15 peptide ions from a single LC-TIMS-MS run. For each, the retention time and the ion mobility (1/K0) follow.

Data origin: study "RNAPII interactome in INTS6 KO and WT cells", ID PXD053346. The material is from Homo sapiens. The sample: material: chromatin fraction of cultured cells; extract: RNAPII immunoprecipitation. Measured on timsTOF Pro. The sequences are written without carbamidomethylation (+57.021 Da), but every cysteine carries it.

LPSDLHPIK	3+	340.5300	15.4	0.704
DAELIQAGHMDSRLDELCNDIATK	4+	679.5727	30.1	0.883
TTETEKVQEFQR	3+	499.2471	12.0	0.789
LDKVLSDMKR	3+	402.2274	12.1	0.722
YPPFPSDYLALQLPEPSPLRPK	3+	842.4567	40.3	1.024
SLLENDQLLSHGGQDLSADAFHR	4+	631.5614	28.4	0.879
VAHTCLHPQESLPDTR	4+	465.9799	13.1	0.772
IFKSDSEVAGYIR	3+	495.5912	20.3	0.762
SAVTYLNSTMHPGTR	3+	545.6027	19.5	0.796
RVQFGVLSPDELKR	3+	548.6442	23.2	0.846
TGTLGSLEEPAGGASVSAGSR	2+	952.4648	20.8	1.085
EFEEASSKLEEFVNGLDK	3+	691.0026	36.4	0.916
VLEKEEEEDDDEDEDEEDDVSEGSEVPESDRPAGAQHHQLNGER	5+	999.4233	14.6	1.012
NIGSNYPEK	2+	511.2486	10.1	0.798
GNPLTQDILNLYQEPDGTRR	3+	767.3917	34.3	0.935